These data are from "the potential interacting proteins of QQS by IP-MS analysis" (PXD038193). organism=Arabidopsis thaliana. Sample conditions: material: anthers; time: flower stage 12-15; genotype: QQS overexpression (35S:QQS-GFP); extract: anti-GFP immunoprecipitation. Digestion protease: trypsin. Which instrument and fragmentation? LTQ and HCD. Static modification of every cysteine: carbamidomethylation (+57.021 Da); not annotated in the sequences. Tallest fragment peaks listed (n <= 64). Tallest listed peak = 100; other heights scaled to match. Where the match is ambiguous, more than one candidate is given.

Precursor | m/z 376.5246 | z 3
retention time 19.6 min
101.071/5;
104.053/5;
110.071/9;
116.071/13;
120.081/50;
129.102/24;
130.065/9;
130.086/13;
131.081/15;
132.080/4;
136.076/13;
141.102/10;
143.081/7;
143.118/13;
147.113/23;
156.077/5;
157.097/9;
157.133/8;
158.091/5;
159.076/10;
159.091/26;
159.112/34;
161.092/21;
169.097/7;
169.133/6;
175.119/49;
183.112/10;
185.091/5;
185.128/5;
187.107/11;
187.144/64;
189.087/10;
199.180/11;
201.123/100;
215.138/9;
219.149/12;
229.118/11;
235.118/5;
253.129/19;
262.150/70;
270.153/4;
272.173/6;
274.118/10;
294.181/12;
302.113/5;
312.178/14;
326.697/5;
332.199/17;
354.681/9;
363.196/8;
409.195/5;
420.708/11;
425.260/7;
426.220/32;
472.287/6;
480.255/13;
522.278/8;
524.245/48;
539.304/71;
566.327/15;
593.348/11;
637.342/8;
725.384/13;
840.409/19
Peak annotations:
mz,ion
539.304,y4
175.119,y1
426.220,y3
159.091,imm(W)
161.092,a2
840.409,y6
312.178,y2
725.384,y5
420.708,y6^2
189.087,b2
110.071,imm(H)
354.681,y5-NH3^2
522.278,y4-NH3
363.196,y5^2
409.195,y3-NH3
158.091,y1-NH3
270.153,y4^2
Interpretation: TSVDWINHR [secure]
Mods: none; Molecular formula: C49H74N16O15; Calculated mass: 1126.5520 Da; Precursor mass error: +0.0 ppm; Explained intensity: 29%; Cleavages seen: 7 of 8; Neutral mass: 1126.552 Da